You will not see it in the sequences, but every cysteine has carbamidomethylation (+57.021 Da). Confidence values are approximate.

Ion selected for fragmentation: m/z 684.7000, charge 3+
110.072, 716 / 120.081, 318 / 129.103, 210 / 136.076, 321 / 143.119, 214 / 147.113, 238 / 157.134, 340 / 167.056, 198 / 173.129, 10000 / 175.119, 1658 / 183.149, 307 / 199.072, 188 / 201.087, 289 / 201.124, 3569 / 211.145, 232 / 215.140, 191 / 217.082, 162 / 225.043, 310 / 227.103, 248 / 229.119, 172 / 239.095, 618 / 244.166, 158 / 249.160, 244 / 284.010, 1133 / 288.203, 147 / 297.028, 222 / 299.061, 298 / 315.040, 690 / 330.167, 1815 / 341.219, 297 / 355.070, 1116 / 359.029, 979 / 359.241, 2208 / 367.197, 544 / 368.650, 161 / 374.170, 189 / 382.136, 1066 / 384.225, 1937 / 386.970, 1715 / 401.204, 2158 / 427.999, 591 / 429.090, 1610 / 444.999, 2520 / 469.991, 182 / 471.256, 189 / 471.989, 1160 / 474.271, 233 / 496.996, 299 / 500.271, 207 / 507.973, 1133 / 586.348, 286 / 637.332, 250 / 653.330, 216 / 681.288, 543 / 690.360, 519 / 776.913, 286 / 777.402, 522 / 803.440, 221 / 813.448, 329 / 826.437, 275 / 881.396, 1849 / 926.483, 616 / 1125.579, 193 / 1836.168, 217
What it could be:
- SIEAVHEDIRVLSEDAIR, confident
Precursor mass error: +6.5 ppm
Matched intensity: 54%
Organism: Homo sapiens
Observed mass: 2051.078 Da
Annotated peaks:
110.072, 716 imm H / 120.081, 318 unassigned / 129.103, 210 unassigned / 136.076, 321 unassigned / 143.119, 214 unassigned / 147.113, 238 unassigned / 157.134, 340 unassigned / 167.056, 198 unassigned / 173.129, 10000 a2 / 175.119, 1658 y1 / 183.149, 307 unassigned / 199.072, 188 int. SE-H2O / 201.087, 289 int. EA / 201.124, 3569 b2 / 211.145, 232 unassigned / 215.140, 191 unassigned / 217.082, 162 int. SE / 225.043, 310 unassigned / 227.103, 248 unassigned / 229.119, 172 int. DI / 239.095, 618 unassigned / 244.166, 158 unassigned / 249.160, 244 unassigned / 284.010, 1133 unassigned / 288.203, 147 y2 / 297.028, 222 unassigned / 299.061, 298 unassigned / 315.040, 690 unassigned / 330.167, 1815 b3 / 341.219, 297 unassigned / 355.070, 1116 unassigned / 359.029, 979 unassigned / 359.241, 2208 y3 / 367.197, 544 unassigned / 368.650, 161 unassigned / 374.170, 189 unassigned / 382.136, 1066 int. HED / 384.225, 1937 unassigned / 386.970, 1715 unassigned / 401.204, 2158 b4 / 427.999, 591 unassigned / 429.090, 1610 unassigned / 444.999, 2520 unassigned / 469.991, 182 unassigned / 471.256, 189 unassigned / 471.989, 1160 unassigned / 474.271, 233 y4 / 496.996, 299 unassigned / 500.271, 207 b5 / 507.973, 1133 unassigned / 586.348, 286 y10++ / 637.332, 250 b6 / 653.330, 216 unassigned / 681.288, 543 unassigned / 690.360, 519 unassigned / 776.913, 286 y13++ / 777.402, 522 unassigned / 803.440, 221 unassigned / 813.448, 329 unassigned / 826.437, 275 y14++ / 881.396, 1849 b8 / 926.483, 616 y16++ / 1125.579, 193 unassigned / 1836.168, 217 unassigned

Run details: Sample organism: Homo sapiens. Sample details: strain: HEK293T; material: cells; method: Q Exactive, data-dependent MS/MS. Peptides were produced with trypsin as the protease. The experiment used HCD for fragmentation.